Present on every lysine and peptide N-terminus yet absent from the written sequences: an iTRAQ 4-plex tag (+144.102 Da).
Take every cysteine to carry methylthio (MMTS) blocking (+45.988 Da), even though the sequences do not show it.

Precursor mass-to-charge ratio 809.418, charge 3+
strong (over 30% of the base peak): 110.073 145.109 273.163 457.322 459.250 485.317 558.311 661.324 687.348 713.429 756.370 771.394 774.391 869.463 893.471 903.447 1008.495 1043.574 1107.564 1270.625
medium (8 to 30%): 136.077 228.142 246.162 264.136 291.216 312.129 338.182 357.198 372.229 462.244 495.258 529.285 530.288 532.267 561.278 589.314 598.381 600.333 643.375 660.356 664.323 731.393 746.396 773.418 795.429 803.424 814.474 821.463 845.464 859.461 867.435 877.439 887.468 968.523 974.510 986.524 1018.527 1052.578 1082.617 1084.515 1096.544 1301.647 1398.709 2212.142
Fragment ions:
y2 +YR	338.182
y7	903.447
y11	1270.625
b1 +Q	273.163
b2 +W	459.250
b3 +V	558.311
b4 +E	687.348
b5 +S	774.391
b6 +I	887.468
b7 +V	986.524
b8 +G	1043.574
y9-H2O	1084.515
b5-H2O	756.370
b6-H2O	869.463
b7-H2O	968.523
a5	746.396
p-H2O^3	803.424
immonium H	110.073
immonium Y	136.077
whole tag	145.109
Best hit: QWVESIVGIPAQAELGHEYR [98%]
Backbone bonds with an ion: 11 of 19
Order not shown by the fragments: P10-A13, E14-E18, Y19-R20

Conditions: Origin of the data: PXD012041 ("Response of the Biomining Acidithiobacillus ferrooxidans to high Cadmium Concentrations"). This sample is of Acidithiobacillus ferrooxidans ATCC 53993 origin. Recorded for this sample: strain: ATCC 53993; material: cells; itraq mix: control (114), adapted to 100 mM CdSO4 (115), 60 min shock in 75 mM CdSO4 (116). Digested with trypsin. Mass spectrometer: TripleTOF 5600.